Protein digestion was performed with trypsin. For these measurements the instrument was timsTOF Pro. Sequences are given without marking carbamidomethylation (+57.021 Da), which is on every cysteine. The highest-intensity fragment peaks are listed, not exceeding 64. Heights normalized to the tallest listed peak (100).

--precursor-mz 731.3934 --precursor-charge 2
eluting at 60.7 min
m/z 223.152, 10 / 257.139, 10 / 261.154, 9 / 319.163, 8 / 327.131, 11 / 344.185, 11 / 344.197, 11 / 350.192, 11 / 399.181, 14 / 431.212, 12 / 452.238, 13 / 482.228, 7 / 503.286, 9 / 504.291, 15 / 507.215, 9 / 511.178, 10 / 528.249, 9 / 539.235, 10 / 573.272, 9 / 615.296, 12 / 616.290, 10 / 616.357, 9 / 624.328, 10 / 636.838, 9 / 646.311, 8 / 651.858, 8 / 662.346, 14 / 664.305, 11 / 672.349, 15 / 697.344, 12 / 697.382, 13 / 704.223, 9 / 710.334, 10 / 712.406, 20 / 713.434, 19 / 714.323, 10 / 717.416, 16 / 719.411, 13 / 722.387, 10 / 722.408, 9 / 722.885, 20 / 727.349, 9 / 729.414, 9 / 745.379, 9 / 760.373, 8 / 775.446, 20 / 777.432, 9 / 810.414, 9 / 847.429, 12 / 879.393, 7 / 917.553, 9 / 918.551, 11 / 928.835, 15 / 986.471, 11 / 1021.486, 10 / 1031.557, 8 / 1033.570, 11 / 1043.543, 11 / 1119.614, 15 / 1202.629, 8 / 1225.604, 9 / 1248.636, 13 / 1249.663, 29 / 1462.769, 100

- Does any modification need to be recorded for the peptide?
  None.

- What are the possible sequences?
  TLESNSLTILENK
Confidence: 99%

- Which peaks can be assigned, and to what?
  722.885,precursor-NH3++
717.416,y6+
672.349,y12-NH3++
431.212,b4+
344.185,b3+
624.328,y11++
722.387,precursor-H2O++
261.154,y2+
616.357,y5+
727.349,b7-H2O+
503.286,y4+
745.379,b7+
1031.557,y9+

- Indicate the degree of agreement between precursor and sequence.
  Computed m/z 731.3934, giving 0.0 ppm error.

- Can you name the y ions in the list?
  y2, y4, y5, y6, y9 and y11.

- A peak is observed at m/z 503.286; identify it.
  m/z 503.286 is labelled y4+, which refers to the last 4 residues (LENK), charge 1+.

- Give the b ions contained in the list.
  b3, b4 and b7.